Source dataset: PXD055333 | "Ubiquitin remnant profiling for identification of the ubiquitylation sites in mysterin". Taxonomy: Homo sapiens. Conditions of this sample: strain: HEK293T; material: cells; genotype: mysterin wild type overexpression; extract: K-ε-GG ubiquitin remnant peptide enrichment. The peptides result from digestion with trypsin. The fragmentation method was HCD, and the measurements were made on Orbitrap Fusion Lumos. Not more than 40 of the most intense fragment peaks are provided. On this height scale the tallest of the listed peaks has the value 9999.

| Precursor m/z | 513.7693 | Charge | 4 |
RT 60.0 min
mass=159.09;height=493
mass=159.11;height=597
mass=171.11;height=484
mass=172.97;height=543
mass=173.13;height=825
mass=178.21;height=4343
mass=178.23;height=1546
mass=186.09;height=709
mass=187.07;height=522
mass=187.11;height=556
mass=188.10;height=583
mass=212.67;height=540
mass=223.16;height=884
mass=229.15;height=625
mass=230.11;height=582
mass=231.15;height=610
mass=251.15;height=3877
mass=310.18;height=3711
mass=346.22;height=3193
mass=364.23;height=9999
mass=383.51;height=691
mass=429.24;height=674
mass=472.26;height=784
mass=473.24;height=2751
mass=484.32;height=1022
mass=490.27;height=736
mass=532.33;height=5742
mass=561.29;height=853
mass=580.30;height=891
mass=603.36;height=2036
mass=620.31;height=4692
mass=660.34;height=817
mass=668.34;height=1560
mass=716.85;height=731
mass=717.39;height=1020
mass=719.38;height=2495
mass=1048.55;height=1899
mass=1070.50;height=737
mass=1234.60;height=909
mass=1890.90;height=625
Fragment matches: 310.18 is y2 +YK | 473.24 is y3 +Y | 620.31 is y4 +F | 719.38 is y5 +V | 1048.55 is y7 +SK(+114.04) | 1234.60 is y9 +GE | 668.34 is y10^2 +T | 251.15 is b2 +HL | 364.23 is b3 +I | 231.15 is b4^2 +P | 532.33 is b5 +A | 603.36 is b6 +A | 717.39 is b7 +N | 580.30 is y8-H2O^2 | 346.22 is b3-H2O | 223.16 is a2 | 186.09 is int AN | 187.07 is int GE | 429.24 is int SK(+114.04)V
Assignment: HLIPAANTGESK(+114.04)VFYYK (confident)
Mods: a diglycine remnant of ubiquitin on K12
Elemental formula: C95H142N24O27
Precursor error: +0.2 ppm
Explained intensity: 72%
Bond coverage: 12 of 16
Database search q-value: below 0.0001
Observed mass: 2051.048 Da